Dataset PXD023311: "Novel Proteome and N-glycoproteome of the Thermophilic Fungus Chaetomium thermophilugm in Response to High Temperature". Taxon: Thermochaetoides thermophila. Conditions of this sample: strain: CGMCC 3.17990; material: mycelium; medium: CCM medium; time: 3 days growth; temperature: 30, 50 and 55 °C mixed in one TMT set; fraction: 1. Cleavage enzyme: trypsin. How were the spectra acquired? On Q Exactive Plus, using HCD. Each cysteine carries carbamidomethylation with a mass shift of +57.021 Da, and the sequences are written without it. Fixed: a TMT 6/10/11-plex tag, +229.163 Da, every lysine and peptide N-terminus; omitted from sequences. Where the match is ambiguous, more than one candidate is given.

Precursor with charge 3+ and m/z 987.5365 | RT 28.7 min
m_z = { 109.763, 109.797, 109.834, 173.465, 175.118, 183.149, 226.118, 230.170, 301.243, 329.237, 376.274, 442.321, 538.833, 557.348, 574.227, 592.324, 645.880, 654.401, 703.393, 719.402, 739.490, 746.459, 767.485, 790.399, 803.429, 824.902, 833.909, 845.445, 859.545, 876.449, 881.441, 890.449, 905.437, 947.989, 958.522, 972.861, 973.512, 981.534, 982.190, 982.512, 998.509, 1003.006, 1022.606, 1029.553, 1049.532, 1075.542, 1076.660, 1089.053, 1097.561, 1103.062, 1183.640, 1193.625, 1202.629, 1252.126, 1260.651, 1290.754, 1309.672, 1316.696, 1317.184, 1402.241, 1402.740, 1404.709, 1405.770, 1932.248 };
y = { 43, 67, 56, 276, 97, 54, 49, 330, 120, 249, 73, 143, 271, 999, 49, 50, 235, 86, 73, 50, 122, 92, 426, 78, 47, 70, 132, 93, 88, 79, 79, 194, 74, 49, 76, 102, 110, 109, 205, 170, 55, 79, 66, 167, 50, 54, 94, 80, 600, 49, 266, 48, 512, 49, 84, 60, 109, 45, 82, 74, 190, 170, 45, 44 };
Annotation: 175.118 -> y1; 719.402 -> y6; 1076.660 -> y7; 538.833 -> y7(2+); 1290.754 -> y9; 645.880 -> y9(2+); 1405.770 -> y10; 703.393 -> y10(2+); 803.429 -> y12(2+); 947.989 -> y15(2+); 998.509 -> y16(2+); 1097.561 -> y18(2+); 1202.629 -> y20(2+); 1316.696 -> y22(2+); 329.237 -> b1; 442.321 -> b2; 557.348 -> b3; 654.401 -> b4; 767.485 -> b5; 845.445 -> y13-17(2+); 1089.053 -> y18-17(2+); 1193.625 -> y20-18(2+); 301.243 -> a1; 739.490 -> a5; 981.534 -> p-18(3+); 230.170 -> cleaved tag
Peptide: VLDPIPTTGMTAEDVDKLTQTTR
Probability: 0.99
Could also be: nothing close
Chemical formula: C122[13C]8H220N30[15N]2O43S; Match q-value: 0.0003; Protein match: 1-acyl-sn-glycerol-3-phosphate acyltransferase (CTHT_0070190, G0SHJ0); Observed mass: 2959.588 Da; Order taken from the database: P6-T7, G9-T11, A12-E13, V15-D16, L18-T22